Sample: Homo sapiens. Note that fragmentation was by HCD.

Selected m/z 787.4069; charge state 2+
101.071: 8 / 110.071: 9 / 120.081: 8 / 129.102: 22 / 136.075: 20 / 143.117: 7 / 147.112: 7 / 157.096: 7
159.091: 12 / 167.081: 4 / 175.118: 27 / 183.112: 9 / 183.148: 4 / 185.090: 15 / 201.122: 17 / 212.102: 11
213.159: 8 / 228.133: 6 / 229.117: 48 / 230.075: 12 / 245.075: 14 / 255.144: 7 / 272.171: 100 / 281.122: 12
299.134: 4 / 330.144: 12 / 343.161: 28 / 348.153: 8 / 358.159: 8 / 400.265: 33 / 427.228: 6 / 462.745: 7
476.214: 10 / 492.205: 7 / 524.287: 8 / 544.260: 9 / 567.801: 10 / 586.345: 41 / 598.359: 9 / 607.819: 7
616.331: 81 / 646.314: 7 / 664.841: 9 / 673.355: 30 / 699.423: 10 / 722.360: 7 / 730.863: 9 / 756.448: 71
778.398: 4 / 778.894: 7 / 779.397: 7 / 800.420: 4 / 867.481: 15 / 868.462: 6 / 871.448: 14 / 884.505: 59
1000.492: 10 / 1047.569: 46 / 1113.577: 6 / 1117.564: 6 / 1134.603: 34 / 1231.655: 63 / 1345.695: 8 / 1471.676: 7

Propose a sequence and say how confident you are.
IDNPSYQGIWKPR
Assignment confidence: secure, 99%

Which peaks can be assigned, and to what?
{"101.07": "imm. Q", "136.08": "imm. Y", "157.10": "int PS-CO", "159.09": "imm. W", "167.08": "int PS-H2O", "175.12": "y1", "185.09": "int PS", "201.12": "a2", "212.10": "int NP", "229.12": "b2", "230.08": "int DN", "255.14": "y2-NH3", "272.17": "y2", "281.12": "int NPS-H2O", "299.13": "int NPS", "330.14": "int PSY-H2O", "343.16": "b3", "348.15": "int PSY", "400.27": "y3", "476.21": "int PSYQ", "524.29": "y8 2+", "567.80": "y9 2+", "586.35": "y4", "607.82": "y10-NH3 2+", "616.33": "y10 2+", "646.31": "int PSYQGI", "664.84": "y11-NH3 2+", "673.36": "y11 2+", "699.42": "y5", "730.86": "y12 2+", "756.45": "y6", "778.40": "prec-H2O 2+", "778.89": "prec-NH3 2+", "779.40": "prec-NH3 2+ iso1", "867.48": "y7-NH3", "884.51": "y7", "1047.57": "y8", "1117.56": "y9-NH3", "1134.60": "y9", "1231.66": "y10", "1345.70": "y11"}